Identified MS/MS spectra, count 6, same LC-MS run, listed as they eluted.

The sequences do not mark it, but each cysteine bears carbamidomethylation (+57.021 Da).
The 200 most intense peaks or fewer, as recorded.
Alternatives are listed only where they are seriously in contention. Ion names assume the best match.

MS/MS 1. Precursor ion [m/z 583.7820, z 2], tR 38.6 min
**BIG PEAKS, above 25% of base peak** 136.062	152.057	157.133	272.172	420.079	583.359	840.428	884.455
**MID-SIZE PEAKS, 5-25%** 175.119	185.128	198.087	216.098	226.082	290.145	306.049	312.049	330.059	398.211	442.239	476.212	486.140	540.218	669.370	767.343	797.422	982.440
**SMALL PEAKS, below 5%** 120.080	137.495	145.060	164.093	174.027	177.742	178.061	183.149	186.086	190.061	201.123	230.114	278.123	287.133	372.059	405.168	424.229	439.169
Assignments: {"157.133": "a2", "272.172": "y2", "884.455": "y9-H3PO4", "540.218": "y4", "982.440": "y9", "669.370": "y6-H3PO4", "175.119": "y1", "442.239": "y4-H3PO4", "185.128": "b2", "767.343": "y6", "216.098": "internal SGA", "198.087": "internal SGA-H2O", "439.169": "y3", "145.060": "internal SG", "186.086": "internal AN", "201.123": "internal LS"}
Assignment: ALSGANLTS(+79.97)PR
Estimated confidence: very strong, 99%
Modified residues: phosphorylation on S9 | Formula: C45H80N15O19P | Intensity explained: 42% | Residues the ladder does not order: A1-L2, S3-A5, N6-L7

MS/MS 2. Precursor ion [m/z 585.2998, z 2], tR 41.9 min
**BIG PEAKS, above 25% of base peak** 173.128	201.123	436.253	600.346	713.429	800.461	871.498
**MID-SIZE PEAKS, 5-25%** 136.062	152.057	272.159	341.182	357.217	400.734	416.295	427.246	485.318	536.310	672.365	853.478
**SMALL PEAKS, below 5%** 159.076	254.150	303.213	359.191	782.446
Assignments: {"173.128": "a2", "871.498": "y8-H3PO4", "201.123": "b2", "800.461": "y7-H3PO4", "600.346": "y5-H3PO4", "436.253": "y8-H3PO4++", "713.429": "y6-H3PO4", "400.734": "y7-H3PO4++", "536.310": "parent-H3PO4++", "272.159": "b3", "357.217": "y6-H3PO4++", "485.318": "y4-H3PO4", "416.295": "y3", "341.182": "b4-H2O", "159.076": "internal AS", "359.191": "b4", "254.150": "b3-H2O", "303.213": "y2"}
Assignment: SLASLDS(+79.97)LRK
Estimated confidence: very strong, 99%
Modified residues: phosphorylation on S7 | Formula: C46H85N14O19P | Intensity explained: 90% | Residues the ladder does not order: S1-L2, L5-S7, R9-K10

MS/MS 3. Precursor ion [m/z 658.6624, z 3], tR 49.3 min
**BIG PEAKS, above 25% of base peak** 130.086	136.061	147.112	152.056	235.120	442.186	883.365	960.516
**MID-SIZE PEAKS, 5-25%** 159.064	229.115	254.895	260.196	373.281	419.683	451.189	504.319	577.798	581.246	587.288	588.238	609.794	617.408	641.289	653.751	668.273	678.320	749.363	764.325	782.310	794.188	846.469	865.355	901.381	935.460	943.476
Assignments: {"960.516": "y8", "235.120": "b2", "442.186": "b8-H2O++", "147.112": "y1", "130.086": "y1-NH3", "883.365": "b8-H2O", "504.319": "y4", "901.381": "b8", "260.196": "y2", "373.281": "y3", "581.246": "b5-H2O", "451.189": "b8++", "943.476": "y8-NH3", "846.469": "y7", "617.408": "y5", "782.310": "b7-H2O", "668.273": "b6-H2O"}
Assignment: HPSYNSNTLNNDIMLIK
Estimated confidence: very strong, 99%
Modified residues: none | Formula: C85H136N24O28S | Intensity explained: 58% | Residues the ladder does not order: H1-P2, S3-T8, N11-D12

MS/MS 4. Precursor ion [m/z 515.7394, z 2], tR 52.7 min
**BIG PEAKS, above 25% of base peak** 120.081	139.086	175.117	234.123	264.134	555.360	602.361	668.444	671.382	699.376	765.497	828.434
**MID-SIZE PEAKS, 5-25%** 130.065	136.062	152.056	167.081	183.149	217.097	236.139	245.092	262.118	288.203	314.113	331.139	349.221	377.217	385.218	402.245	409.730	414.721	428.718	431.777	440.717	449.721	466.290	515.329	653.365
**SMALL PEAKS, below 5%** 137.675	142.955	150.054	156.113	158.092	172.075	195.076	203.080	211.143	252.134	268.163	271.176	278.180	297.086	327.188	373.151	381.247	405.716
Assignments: {"671.382": "y6-H3PO4", "602.361": "y5", "120.081": "imm F", "234.123": "a2", "175.117": "y1", "402.245": "y3", "331.139": "b3-H3PO4", "245.092": "b2-NH3", "288.203": "y2", "262.118": "b2", "409.730": "y7-H3PO4++", "385.218": "y3-NH3", "271.176": "y2-NH3", "158.092": "y1-NH3"}
Assignment: NFS(+79.97)SLNLR
Estimated confidence: very strong, 99%
Modified residues: phosphorylation on S3 | Formula: C41H68N13O16P | Intensity explained: 37% | Residues the ladder does not order: N1-F2, S4-L5

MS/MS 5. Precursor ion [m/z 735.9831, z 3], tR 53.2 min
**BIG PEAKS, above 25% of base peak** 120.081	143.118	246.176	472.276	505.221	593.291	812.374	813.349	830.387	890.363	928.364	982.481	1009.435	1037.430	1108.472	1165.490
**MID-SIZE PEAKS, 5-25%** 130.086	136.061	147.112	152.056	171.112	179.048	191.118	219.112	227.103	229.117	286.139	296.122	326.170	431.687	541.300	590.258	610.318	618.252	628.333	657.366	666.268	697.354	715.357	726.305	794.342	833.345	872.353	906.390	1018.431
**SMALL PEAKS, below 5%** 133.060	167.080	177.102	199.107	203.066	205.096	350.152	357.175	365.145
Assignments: {"120.081": "imm F", "1165.490": "b12", "472.276": "y4", "830.387": "y8-H3PO4", "928.364": "y8", "890.363": "b9", "1037.430": "b10", "143.118": "internal GI-CO", "1009.435": "a10", "1108.472": "b11", "715.357": "y7-H3PO4", "618.252": "b5", "541.300": "y5-H3PO4", "628.333": "y6-H3PO4", "171.112": "internal GI", "219.112": "b2", "191.118": "a2", "872.353": "b9-H2O", "726.305": "y6", "326.170": "internal PEV", "227.103": "internal PE", "833.345": "b8", "147.112": "y1", "590.258": "a5", "130.086": "y1-NH3", "229.117": "internal ID", "286.139": "internal GID", "205.096": "internal GF", "203.066": "internal DS", "177.102": "internal GF-CO", "357.175": "internal AGID", "350.152": "b3", "199.107": "internal PE-CO"}
Assignment: FAMMHGGTGFAGIDSSS(+79.97)PEVK
Estimated confidence: strong, 95%
Modified residues: phosphorylation on S17 | Formula: C92H141N24O33PS2 | Intensity explained: 67% | Residues the ladder does not order: F1-A2, M4-H5, G6-T8, D14-S15, S16-S17, P18-V20

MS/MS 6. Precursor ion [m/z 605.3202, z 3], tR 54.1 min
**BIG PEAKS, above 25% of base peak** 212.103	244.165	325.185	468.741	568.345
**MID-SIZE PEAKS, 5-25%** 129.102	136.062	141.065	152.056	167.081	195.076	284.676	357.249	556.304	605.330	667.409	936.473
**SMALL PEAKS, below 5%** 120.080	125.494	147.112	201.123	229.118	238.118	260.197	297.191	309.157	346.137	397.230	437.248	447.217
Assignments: {"568.345": "y5", "468.741": "b10-H3PO4++", "325.185": "internal PNL", "244.165": "y2", "212.103": "internal PN", "129.102": "y1-H2O", "936.473": "b10-H3PO4", "667.409": "y6", "284.676": "y5++", "357.249": "y3", "141.065": "b2-H3PO4", "437.248": "b5-H3PO4", "147.112": "y1", "201.123": "internal SL", "297.191": "internal PAK", "229.118": "internal LD", "238.118": "b3-H3PO4", "309.157": "b4-H3PO4"}
Assignment: AS(+79.97)PAKPSSLDLVPNLPK
Estimated confidence: very strong, 98%
Modified residues: phosphorylation on S2 | Formula: C78H133N20O27P | Intensity explained: 77% | Residues the ladder does not order: A1-L11, P13-N14

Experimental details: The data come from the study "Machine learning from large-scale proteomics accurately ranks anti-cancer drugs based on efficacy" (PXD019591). Taxon: Homo sapiens. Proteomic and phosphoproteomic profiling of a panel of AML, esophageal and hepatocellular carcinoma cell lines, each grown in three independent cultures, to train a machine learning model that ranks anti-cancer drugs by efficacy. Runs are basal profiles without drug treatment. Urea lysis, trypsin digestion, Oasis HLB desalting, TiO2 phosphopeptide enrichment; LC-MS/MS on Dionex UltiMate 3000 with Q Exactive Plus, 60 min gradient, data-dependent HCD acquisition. The protease here was trypsin. Data were collected on Q Exactive Plus.